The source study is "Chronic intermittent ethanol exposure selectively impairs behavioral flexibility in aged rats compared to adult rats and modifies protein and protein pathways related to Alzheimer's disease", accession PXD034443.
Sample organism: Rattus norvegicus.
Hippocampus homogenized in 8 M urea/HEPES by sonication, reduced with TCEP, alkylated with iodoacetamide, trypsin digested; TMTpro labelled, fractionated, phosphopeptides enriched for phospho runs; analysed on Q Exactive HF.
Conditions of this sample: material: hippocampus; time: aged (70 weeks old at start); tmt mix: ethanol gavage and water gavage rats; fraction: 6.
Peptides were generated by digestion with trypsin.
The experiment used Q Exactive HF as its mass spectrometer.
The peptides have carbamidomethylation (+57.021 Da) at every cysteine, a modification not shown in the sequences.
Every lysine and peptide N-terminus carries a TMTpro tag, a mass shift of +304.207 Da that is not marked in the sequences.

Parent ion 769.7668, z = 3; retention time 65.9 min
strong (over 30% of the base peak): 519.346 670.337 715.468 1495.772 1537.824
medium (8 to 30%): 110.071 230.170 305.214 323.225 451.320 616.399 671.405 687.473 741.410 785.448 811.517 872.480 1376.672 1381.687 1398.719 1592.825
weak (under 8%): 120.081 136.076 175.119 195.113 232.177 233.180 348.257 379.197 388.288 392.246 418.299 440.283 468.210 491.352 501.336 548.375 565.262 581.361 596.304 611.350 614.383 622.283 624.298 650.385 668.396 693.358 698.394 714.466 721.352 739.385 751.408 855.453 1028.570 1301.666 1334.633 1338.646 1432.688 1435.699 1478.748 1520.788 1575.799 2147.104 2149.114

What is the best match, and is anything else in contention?
TIPVPPPSGEGVSNGYK
Assignment confidence: 0.98
Alternative assignments: none in contention

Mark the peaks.
mz,ion
451.320,y(1)+
614.383,y(2)+
671.405,y(3)+
785.448,y(4)+
872.480,y(5)+
1028.570,y(7)+
1301.666,y(10)+
1398.719,y(11)+
1495.772,y(12)+
1592.825,y(13)+
519.346,b(2)+
616.399,b(3)+
715.468,b(4)+
855.453,y(5)-NH3+
1381.687,y(11)-NH3+
1478.748,y(12)-NH3+
739.385,y(12)-H2O++
1575.799,y(13)-NH3+
501.336,b(2)-H2O+
491.352,a(2)+
687.473,a(4)+
195.113,internal PP
379.197,internal PPPS
468.210,internal PPSGE
565.262,internal PPPSGE
136.076,immonium Y
305.214,cleaved tag

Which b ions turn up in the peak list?
b2, b3 and b4.

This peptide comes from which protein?
Ankyrin-3 (Ank3, O70511), residues 1227 to 1243; the same sequence is also encoded elsewhere (other genes: 1).